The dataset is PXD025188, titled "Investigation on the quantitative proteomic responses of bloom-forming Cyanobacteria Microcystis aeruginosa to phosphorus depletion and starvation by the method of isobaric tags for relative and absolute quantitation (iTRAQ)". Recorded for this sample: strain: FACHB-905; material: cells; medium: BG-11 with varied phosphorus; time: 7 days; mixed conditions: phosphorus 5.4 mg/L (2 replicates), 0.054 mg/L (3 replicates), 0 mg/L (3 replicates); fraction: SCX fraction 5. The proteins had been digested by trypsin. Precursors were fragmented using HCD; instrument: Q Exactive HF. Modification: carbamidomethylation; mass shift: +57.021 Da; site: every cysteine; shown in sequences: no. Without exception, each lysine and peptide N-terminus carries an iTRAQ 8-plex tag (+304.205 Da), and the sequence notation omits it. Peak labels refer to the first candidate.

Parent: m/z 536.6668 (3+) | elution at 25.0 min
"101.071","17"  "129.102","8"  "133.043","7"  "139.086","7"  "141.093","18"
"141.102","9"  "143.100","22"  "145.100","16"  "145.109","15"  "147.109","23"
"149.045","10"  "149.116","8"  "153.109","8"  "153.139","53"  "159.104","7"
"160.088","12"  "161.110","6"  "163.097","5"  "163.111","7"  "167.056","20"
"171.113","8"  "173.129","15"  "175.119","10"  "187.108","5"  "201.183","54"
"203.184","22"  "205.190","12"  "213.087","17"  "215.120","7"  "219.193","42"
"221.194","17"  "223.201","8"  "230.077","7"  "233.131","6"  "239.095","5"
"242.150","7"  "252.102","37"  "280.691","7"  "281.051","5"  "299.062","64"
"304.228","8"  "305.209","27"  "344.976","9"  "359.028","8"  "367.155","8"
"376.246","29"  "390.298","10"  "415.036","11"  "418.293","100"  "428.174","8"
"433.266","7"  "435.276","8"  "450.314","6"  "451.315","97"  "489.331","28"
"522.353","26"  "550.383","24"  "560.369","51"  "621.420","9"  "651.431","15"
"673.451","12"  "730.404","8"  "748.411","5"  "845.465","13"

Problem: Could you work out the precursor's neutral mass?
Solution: The neutral mass is 1606.979 Da, from (m/z − 1.00728) × 3.

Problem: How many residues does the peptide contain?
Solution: Number of residues: 10.

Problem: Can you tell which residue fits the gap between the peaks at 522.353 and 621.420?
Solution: The gap comes to 99.067. The residue that fits is valine (V), residue mass 99.068.

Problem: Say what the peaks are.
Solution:
mz,ion
451.315,y1 +K
522.353,y2 +A
621.420,y3 +V
376.246,b1 +A
489.331,b2 +I
560.369,b3 +A
673.451,b4 +L
101.071,immonium Q
305.209,tag ion

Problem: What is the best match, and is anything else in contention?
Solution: AIALQADVAK (secure)